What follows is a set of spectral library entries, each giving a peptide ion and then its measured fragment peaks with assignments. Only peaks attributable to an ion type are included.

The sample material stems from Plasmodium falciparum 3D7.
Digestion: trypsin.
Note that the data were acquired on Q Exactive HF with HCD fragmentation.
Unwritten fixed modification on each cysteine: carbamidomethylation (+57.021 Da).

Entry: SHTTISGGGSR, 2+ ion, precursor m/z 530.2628
110.071 18 imm. H
175.119 8 y(1)
197.103 20 a(2)
207.088 7 b(2)-H2O
225.098 100 b(2)
239.113 5 internal HT
308.137 4 b(3)-H2O
326.144 11 b(3)
409.184 5 b(4)-H2O
433.214 8 y(5)
503.220 8 y(6)-NH3
520.245 20 y(6)
633.330 11 y(7)
734.377 31 y(8)
817.412 10 y(9)-H2O
835.425 43 y(9)
How sure: firm, 99%

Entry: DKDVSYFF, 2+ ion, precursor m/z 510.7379
72.081 7 imm. V
84.081 10 imm. K-NH3
101.108 1 imm. K
120.081 100 imm. F
136.076 14 imm. Y
166.086 23 y(1)
187.108 2 internal VS
215.103 1 internal DV
223.108 4 internal SY-CO
226.118 3 b(2)-H2O
244.129 3 b(2)
251.103 2 internal SY
284.122 2 internal DVS-H2O
302.134 1 internal DVS
313.154 5 y(2)
341.144 2 b(3)-H2O
359.157 5 b(3)
458.222 2 b(4)
How sure: good, 95%

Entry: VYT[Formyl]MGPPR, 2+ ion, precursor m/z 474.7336
70.066 36 imm. P
72.081 75 imm. V
104.053 4 imm. M
112.087 10 imm. R-NH3
127.087 4 internal GP-CO
136.076 82 imm. Y
155.081 7 internal GP
157.109 5 y(1)-H2O
158.092 14 y(1)-NH3
175.119 100 y(1)
235.144 35 a(2)
255.145 9 y(2)-NH3
263.139 9 b(2)
272.171 3 y(2)
352.199 12 y(3)-NH3
369.224 6 y(3)
392.183 4 b(3)
409.221 4 y(4)-NH3
426.245 13 y(4)
557.283 10 y(5)
668.319 17 y(6)-H2O
686.330 8 y(6)
849.393 6 y(7)
How sure: good, 90%

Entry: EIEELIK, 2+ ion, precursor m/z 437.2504
84.045 17 imm. E-H2O
84.081 16 imm. K-NH3
86.097 100 imm. L/I
102.055 31 a(1)
129.102 18 y(1)-H2O
130.086 19 y(1)-NH3
147.113 42 y(1)
199.181 6 internal LI-CO
215.139 23 a(2)
225.122 10 b(2)-H2O
227.177 2 internal LI
241.082 8 internal EE-H2O
242.188 3 y(2)-H2O
243.134 9 b(2)
259.092 22 internal EE
260.197 20 y(2)
354.165 12 b(3)-H2O
372.176 10 b(3)
373.282 8 y(3)
483.208 2 b(4)-H2O
484.312 4 y(4)-H2O
502.322 6 y(4)
613.355 8 y(5)-H2O
631.362 19 y(5)
How sure: good, 95%